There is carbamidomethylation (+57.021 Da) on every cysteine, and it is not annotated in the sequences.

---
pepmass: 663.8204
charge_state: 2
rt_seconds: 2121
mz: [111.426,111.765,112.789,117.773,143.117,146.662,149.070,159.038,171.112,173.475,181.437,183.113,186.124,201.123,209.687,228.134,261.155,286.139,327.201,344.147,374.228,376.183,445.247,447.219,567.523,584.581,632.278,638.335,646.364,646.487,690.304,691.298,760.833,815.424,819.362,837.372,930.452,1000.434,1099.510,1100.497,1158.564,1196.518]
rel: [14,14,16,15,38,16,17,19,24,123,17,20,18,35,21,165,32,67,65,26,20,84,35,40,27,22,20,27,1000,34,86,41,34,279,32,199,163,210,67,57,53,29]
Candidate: LNVYFNEAN[+0.9840]GGK, 0.99
Elemental formula: C59H87N15O20
Monoisotopic mass: 1325.6252 Da
Precursor error: +0.8 ppm
Intensity explained: 31%
Bond coverage: 7 of 11
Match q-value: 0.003
Protein: Tubulin beta chain (nda3, B6K5M7)
Protein positions: 47-58
Protein's organism: Schizosaccharomyces japonicus
Order not fixed by the main ion series: L1-N2, N6-E7, G10-K12
What each peak is: 186.124 [y2-H2O], 228.134 [b2], 261.155 [y3], 327.201 [b3], 376.183 [y4], 447.219 [y5], 690.304 [y7], 819.362 [y8-H2O], 837.372 [y8], 1000.434 [y9], 1099.510 [y10], 1196.518 [y11-NH3]

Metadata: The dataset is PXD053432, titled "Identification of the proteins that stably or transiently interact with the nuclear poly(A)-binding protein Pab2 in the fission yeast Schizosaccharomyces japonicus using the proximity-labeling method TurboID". Taxon: Schizosaccharomyces japonicus. Experimental condition: material: vegetative cells; genotype: Pab2-TurboID fusion; treatment: bait: Pab2-TurboID proximity labeling; extract: streptavidin enrichment of biotinylated proteins. Proteins were subjected to digestion with trypsin. Acquisition: HCD on Orbitrap Fusion.